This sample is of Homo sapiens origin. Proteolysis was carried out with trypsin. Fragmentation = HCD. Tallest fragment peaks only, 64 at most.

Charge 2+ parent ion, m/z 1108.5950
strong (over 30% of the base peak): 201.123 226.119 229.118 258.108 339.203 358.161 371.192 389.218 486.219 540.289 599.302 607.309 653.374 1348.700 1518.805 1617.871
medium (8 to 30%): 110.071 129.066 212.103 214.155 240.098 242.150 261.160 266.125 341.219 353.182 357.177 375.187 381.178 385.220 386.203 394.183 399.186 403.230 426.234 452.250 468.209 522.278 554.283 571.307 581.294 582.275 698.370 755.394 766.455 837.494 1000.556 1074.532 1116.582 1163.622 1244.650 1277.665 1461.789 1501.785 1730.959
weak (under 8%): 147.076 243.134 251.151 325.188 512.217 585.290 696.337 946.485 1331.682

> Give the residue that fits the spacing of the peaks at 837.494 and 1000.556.
The interval measures 163.062 and matches tyrosine (Y), residue mass 163.063.

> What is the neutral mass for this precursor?
The neutral mass is 2215.175 Da, from (m/z − 1.00728) × 2.

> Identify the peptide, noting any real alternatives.
DLEQLVGIANYYALLHQQK, probability 99%

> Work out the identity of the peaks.
Imm-H (110.071); a2 (201.123); internal-QL-CO (214.155); b2 (229.118); internal-EQ-H2O (240.098); internal-QL (242.150); internal-LE (243.134); internal-LH (251.151); internal-EQ (258.108); internal-HQ (266.125); internal-QLV (341.219); internal-LEQ-H2O (353.182); b3 (358.161); internal-LEQ (371.192); y3-H2O (385.220); y3-NH3 (386.203); internal-HQQ (394.183); y3 (403.230); b4-H2O (468.209); b4 (486.219); internal-ANYY (512.217); y4-H2O (522.278); y4 (540.289); a5 (571.307); b5-H2O (581.294); b5-NH3 (582.275); b5 (599.302); y5 (653.374); b6 (698.370); b7 (755.394); y6 (766.455); y7 (837.494); y8 (1000.556); y9 (1163.622); y10 (1277.665); y11-NH3 (1331.682); y11 (1348.700); y12 (1461.789); y13-NH3 (1501.785); y13 (1518.805); y14 (1617.871); y15 (1730.959)

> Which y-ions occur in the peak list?
y3, y4, y5, y6, y7, y8, y9, y10, y11, y12, y13, y14 and y15.